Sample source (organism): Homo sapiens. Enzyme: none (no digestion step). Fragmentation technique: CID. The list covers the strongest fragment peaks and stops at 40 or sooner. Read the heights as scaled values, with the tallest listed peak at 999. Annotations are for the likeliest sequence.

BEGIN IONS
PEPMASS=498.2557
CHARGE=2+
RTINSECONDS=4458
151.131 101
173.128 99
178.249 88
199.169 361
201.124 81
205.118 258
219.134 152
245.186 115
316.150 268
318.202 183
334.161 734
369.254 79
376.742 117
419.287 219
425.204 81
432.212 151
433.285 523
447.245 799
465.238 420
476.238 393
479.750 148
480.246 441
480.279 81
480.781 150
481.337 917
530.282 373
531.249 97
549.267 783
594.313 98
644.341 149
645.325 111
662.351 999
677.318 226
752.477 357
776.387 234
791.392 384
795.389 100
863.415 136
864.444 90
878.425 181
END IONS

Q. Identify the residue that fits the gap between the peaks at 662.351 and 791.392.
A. The spacing of 129.041 matches glutamate (E), whose residue mass is 129.043.

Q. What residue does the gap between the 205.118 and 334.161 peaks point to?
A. The residue mass of glutamate (E) is 129.043, which matches the gap of 129.043.

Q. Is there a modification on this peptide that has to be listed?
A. No, none.

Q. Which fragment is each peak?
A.
* 205.118 = y2 +SV
* 334.161 = y3 +E
* 447.245 = y4 +I
* 594.313 = y5 +F
* 795.389 = y7 +SN
* 201.124 = b2 +SL
* 549.267 = b5 +SNF
* 662.351 = b6 +I
* 791.392 = b7 +E
* 878.425 = b8 +S
* 316.150 = y3-H2O
* 644.341 = b6-H2O
* 645.325 = b6-NH3
* 173.128 = a2

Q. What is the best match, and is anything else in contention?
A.
#1 SLSNFIESV (0.95)
Likely also present: TLSDIM[Oxidation]VSL/2 at m/z 497.76, with y2 219.134, y3 318.202, y4 465.238, b5 530.282, b6 677.318, b7 776.387, b8 863.415